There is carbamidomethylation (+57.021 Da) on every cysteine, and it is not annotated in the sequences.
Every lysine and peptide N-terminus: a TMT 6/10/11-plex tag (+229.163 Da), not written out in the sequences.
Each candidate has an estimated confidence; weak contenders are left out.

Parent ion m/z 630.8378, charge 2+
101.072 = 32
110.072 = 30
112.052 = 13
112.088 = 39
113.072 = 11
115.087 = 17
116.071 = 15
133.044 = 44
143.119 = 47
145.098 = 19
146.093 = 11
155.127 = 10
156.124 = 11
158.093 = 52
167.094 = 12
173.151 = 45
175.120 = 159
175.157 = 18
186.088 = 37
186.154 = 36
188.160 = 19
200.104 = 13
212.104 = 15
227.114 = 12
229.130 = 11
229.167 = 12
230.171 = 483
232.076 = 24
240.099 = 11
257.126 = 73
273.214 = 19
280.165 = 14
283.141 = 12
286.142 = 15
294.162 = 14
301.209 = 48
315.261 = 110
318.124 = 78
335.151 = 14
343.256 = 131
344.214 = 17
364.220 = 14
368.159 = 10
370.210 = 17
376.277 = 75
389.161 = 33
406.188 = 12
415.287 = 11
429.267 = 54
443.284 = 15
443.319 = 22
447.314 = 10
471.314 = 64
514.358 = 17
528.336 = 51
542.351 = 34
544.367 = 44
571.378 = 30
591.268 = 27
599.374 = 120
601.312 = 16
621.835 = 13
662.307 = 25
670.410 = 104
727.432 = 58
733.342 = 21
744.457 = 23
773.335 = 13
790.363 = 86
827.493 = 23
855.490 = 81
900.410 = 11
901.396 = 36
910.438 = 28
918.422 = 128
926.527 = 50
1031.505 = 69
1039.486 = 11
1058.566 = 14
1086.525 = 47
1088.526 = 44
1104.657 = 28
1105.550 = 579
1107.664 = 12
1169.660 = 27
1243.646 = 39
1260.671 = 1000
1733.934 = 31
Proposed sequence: LQGAAGQACR (confident)
Modified residues: only the fixed ones; Monoisotopic mass: 1259.6607 Da; Precursor error: +0.2 ppm; Bond coverage: 9 of 9; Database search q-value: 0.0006; Protein's organism: Cupriavidus necator; Precursor neutral mass: 1259.661 Da; Order not fixed by the main ion series: none
Fragment matches: 1260.67 parent | 230.17 cleaved tag | 175.12 y1 | 343.26 b1 | 918.42 y9 | 599.37 b4 | 315.26 a1 | 670.41 b5 | 790.36 y8 | 855.49 b7 | 318.12 y2-NH3 | 257.13 int QGA | 471.31 b2 | 727.43 b6 | 158.09 y1-NH3 | 528.34 b3 | 926.53 b8 | 133.04 C(cam) immonium | 112.09 R-NH3 immonium | 901.40 y9-NH3 | 389.16 y3-NH3 | 101.07 Q immonium | 571.38 a4 | 591.27 y5 | 662.31 y6 | 827.49 a7 | 443.32 a2 | 733.34 y7 | 335.15 y2 | 200.10 int GAA | 773.34 y8-NH3 | 621.84 parent-H2O^2 | 406.19 y3

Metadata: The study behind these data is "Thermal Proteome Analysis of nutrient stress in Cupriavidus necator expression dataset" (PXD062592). This sample is of Cupriavidus necator H16 origin. Conditions of this sample: strain: H16; material: cells. Digested with trypsin. The instrument in this experiment was Q Exactive. Multiply charged fragments may be listed at their singly charged m/z, since the data were charge-deconvoluted.